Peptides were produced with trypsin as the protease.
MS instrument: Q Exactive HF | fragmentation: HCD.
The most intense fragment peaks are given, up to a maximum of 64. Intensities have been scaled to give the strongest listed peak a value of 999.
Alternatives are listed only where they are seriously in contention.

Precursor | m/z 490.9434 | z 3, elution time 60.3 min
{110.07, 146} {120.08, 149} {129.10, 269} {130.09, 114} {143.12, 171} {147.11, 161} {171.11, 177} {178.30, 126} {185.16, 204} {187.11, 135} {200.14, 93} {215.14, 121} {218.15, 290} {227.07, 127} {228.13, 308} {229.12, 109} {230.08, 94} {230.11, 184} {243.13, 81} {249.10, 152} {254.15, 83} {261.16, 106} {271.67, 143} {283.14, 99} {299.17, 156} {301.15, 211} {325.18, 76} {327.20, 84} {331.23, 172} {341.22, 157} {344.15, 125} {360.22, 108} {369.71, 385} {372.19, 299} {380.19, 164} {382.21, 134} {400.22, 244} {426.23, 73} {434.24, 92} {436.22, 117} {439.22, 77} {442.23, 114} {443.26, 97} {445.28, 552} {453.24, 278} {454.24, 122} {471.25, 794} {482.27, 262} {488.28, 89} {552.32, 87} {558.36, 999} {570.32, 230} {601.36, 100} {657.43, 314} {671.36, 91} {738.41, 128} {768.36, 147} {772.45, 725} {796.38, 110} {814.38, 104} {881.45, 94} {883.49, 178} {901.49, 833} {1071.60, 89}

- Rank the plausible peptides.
  VATQAVEDVLNIAK, probability 0.99

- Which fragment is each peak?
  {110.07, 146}[?] {120.08, 149}[?] {129.10, 269}[y1-H2O] {130.09, 114}[y1-NH3] {143.12, 171}[a2] {147.11, 161}[y1] {171.11, 177}[b2] {178.30, 126}[?] {185.16, 204}[?] {187.11, 135}[?] {200.14, 93}[y2-H2O] {215.14, 121}[?] {218.15, 290}[y2] {227.07, 127}[?] {228.13, 308}[LN internal] {229.12, 109}[VE internal] {230.08, 94}[?] {230.11, 184}[TQ internal] {243.13, 81}[?] {249.10, 152}[?] {254.15, 83}[b3-H2O] {261.16, 106}[?] {271.67, 143}[?] {283.14, 99}[ATQ-H2O internal] {299.17, 156}[QAV internal] {301.15, 211}[ATQ internal] {325.18, 76}[?] {327.20, 84}[VLN internal] {331.23, 172}[y3] {341.22, 157}[LNI internal] {344.15, 125}[VED internal] {360.22, 108}[?] {369.71, 385}[?] {372.19, 299}[ATQA internal] {380.19, 164}[?] {382.21, 134}[b4-H2O] {400.22, 244}[b4] {426.23, 73}[?] {434.24, 92}[y12^3] {436.22, 117}[?] {439.22, 77}[?] {442.23, 114}[DVLN internal] {443.26, 97}[?] {445.28, 552}[y4] {453.24, 278}[b5-H2O] {454.24, 122}[?] {471.25, 794}[b5] {482.27, 262}[?] {488.28, 89}[?] {552.32, 87}[?] {558.36, 999}[y5] {570.32, 230}[b6] {601.36, 100}[?] {657.43, 314}[y6] {671.36, 91}[?] {738.41, 128}[?] {768.36, 147}[?] {772.45, 725}[y7] {796.38, 110}[b8-H2O] {814.38, 104}[b8] {881.45, 94}[?] {883.49, 178}[y8-H2O] {901.49, 833}[y8] {1071.60, 89}[y10]